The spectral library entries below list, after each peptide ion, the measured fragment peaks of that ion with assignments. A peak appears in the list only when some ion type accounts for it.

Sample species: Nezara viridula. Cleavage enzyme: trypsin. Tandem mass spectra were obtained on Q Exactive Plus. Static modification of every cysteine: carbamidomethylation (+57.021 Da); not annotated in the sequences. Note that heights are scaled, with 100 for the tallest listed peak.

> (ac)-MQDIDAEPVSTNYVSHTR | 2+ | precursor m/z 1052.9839
417.143 (59)[b(3)]  472.203 (12)[internal-QDID]
500.258 (12)[y(4)]  502.232 (10)[a(4)]
530.227 (31)[b(4)]  599.328 (4)[y(5)]
630.820 (13)[y(11)^2]  645.252 (15)[b(5)]
716.290 (10)[b(6)]  762.388 (5)[y(6)]
876.431 (5)[y(7)]  977.483 (6)[y(8)]
1044.480 (6)[p-17^2]  1064.509 (18)[y(9)]
1163.583 (3)[y(10)]  1242.620 (2)[y(11)-18]
1243.611 (6)[y(11)-17]  1260.633 (100)[y(11)]
1389.679 (16)[y(12)]  1460.713 (13)[y(13)]
1575.736 (25)[y(14)]  1803.845 (3)[y(16)]
Confidence: 0.99

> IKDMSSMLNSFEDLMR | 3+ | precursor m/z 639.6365
175.118 (20)[y(1)]  419.243 (29)[y(3)]
534.274 (95)[y(4)]  663.312 (100)[y(5)]
793.362 (28)[b(7)]  810.384 (59)[y(6)]
897.414 (76)[y(7)]  1011.454 (75)[y(8)]
Confidence: 0.99

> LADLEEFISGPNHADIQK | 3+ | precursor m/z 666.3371
147.112 (19)[y(1)]  157.133 (81)[a(2)]
185.128 (50)[b(2)]  201.123 (45)[internal-IS]
229.118 (22)[internal-DL]  231.096 (20)[internal-EE-28]
241.081 (20)[internal-EE-18]  243.133 (16)[internal-LE]
258.143 (14)[y(2)-17]  259.091 (55)[internal-EE]
300.155 (100)[b(3)]  354.164 (16)[internal-LEE-18]
358.160 (16)[internal-DLE]  372.174 (17)[internal-LEE]
388.255 (19)[y(3)]  406.160 (22)[internal-EEF]
487.204 (16)[internal-DLEE]  533.765 (34)[y(10)^2]
590.313 (21)[y(11)^2]  663.840 (28)[y(12)^2]
728.364 (28)[y(13)^2]  792.886 (27)[y(14)^2]
793.386 (32)[y(14)^2 isotope]  849.435 (14)[y(15)^2]
906.939 (28)[y(16)^2]  922.473 (27)[y(8)]
942.464 (17)[y(17)^2]  979.494 (47)[y(9)]
1066.526 (96)[y(10)]  1179.612 (29)[y(11)]
1326.685 (16)[y(12)]
Confidence: 0.99